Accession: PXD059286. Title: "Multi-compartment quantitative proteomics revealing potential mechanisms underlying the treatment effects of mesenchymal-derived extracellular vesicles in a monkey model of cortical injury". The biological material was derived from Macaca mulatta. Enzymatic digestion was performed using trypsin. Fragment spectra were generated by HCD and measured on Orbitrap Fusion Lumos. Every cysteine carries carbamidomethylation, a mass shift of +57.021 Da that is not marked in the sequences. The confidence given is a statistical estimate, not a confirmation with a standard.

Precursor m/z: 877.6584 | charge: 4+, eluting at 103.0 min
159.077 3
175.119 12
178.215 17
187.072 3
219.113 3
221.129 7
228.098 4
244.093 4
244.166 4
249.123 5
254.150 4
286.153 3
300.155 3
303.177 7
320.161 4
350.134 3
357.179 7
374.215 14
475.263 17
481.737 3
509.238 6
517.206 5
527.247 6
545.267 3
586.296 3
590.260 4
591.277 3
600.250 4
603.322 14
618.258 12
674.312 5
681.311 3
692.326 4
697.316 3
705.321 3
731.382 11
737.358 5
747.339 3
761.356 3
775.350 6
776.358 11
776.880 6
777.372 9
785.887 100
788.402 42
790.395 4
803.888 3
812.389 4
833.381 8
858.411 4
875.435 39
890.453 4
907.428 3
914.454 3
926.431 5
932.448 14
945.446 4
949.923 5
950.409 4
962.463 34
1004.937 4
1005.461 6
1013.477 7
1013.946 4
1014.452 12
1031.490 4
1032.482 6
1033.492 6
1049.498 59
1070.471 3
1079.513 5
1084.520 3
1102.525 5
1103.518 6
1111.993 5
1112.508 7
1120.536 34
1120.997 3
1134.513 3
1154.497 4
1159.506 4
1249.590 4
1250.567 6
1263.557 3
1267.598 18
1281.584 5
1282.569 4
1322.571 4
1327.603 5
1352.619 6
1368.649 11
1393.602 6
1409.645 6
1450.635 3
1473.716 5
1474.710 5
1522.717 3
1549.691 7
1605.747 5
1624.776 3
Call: ADIGCTPGSGKDYAGVFSDAGLTFASSSGQQTAQR
Est. probability: 0.99
Chemical formula: C147H227N43O55S
Precursor mass error: +1.0 ppm
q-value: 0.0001
Observed mass: 3506.604 Da
Residues the ladder does not order: A1-D2, P7-D12, F17-D19, A20-G21
Ions assigned: y1 175.12 | y2 303.18 | y3 374.22 | y4 475.26 | y5 603.32 | y6 731.38 | y7 788.40 | y8 875.44 | y9 962.46 | y9 2+ 481.74 | y10 1049.50 | y11 1120.54 | y12 1267.60 | y13 1368.65 | b2 187.07 | b3 300.16 | b4 357.18 | b5 517.21 | b6 618.26 | b12 1159.51 | b13 1322.57 | b14 1393.60 | b15 1450.64 | b16 1549.69 | b16 2+ 775.35 | b19 2+ 949.92 | b21 2+ 1013.95 | y2-NH3 286.15 | y5-NH3 586.30 | y8-NH3 858.41 | y9-NH3 945.45 | y10-H2O 1031.49 | y10-NH3 1032.48 | y11-H2O 1102.53 | y11-NH3 1103.52 | y12-H2O 1249.59 | y12-NH3 1250.57 | y22-H2O 2+ 1084.52 | b6-H2O 600.25 | b21-H2O 2+ 1004.94 | b23-H2O 2+ 1111.99 | b23-NH3 2+ 1112.51 | a2 159.08 | a6 590.26 | int. FA 219.11 | int. TF-CO 221.13 | int. DAG 244.09 | int. TF 249.12 | int. TFA 320.16 | int. DYA 350.13 | y10-NH3 isotope 1033.49